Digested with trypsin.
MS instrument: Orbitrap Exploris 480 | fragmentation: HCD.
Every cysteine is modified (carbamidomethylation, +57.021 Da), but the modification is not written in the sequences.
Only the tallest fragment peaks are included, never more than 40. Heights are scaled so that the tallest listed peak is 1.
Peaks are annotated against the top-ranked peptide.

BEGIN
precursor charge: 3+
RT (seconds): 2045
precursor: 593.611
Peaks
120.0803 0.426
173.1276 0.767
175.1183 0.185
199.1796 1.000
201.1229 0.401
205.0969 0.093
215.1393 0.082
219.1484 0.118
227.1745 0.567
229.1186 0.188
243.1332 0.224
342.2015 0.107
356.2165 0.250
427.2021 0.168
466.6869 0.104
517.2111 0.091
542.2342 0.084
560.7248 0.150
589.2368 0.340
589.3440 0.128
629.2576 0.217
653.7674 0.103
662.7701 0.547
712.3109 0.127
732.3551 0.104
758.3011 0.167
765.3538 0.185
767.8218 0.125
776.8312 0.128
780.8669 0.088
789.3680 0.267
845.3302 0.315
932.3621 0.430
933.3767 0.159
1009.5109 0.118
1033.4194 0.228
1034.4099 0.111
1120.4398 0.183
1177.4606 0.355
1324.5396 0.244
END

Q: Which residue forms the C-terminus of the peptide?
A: Residue: arginine (R).

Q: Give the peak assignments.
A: 120.0803 imm. F, 175.1183 y1, 199.1796 a2, 201.1229 internal EV-CO, 205.0969 y3-H2O^2, 215.1393 internal LE-CO, 227.1745 b2, 229.1186 internal EV, 243.1332 internal LE, 342.2015 internal LEV, 356.2165 b3, 427.2021 y3, 466.6869 y8^2, 517.2111 y9^2, 542.2342 y4, 560.7248 y10^2, 589.2368 y11^2, 629.2576 y5, 653.7674 y12-H2O^2, 662.7701 y12^2, 712.3109 y13^2, 758.3011 y6, 767.8218 y14-H2O^2, 776.8312 y14^2, 845.3302 y7, 932.3621 y8, 1033.4194 y9, 1120.4398 y10, 1177.4606 y11, 1324.5396 y12

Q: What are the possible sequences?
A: ILEVFGSTSSESDHDR
Certainty: near certain

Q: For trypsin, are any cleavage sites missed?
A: None.

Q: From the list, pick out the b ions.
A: b2 and b3.

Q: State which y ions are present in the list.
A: y1, y3, y4, y5, y6, y7, y8, y9, y10, y11, y12, y13 and y14.

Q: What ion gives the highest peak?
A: The identity of the m/z 199.1796 peak is a2: the first 2 residues (IL), charge 1+, minus CO.